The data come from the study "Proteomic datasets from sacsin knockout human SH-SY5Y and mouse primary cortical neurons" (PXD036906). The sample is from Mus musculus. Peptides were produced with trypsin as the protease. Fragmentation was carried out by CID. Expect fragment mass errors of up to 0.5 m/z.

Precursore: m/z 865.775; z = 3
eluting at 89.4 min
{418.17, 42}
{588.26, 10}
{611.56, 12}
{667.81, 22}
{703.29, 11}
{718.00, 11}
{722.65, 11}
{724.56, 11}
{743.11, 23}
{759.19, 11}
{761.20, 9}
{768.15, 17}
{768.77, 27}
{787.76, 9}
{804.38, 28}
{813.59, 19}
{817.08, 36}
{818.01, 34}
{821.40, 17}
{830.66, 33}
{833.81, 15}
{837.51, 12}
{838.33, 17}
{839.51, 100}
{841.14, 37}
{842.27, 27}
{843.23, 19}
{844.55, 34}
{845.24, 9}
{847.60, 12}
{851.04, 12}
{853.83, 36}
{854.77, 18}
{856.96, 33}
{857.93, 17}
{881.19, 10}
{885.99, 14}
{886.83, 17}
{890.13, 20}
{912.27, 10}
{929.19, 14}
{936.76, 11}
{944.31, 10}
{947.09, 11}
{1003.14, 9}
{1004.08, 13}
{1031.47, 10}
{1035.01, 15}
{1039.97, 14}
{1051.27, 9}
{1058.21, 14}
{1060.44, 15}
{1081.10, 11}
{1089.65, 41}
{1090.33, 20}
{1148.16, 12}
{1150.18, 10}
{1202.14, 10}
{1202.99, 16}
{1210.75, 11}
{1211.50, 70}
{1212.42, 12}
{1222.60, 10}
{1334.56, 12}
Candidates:
1) [+229.1629]-LTEAVVTDYLNSGN[+0.9840]ANDAVSGVR | 45%
2) [+229.1629]-LTEAVVTDYLNSGNAN[+0.9840]DAVSGVR | 35%
Precursor neutral mass: 2594.303 Da
Fragment ions (first sequence): 418.17 (y4); 588.26 (y6); 703.29 (y7); 724.56 (b11 2+); 743.11 (b5); 768.15 (b12 2+); 817.08 (y8); 947.09 (b16 2+); 1003.14 (y10); 1039.97 (b18 2+); 1058.21 (b8); 1060.44 (y11); 1089.65 (b19 2+); 1211.50 (b22 2+); 1334.56 (b10)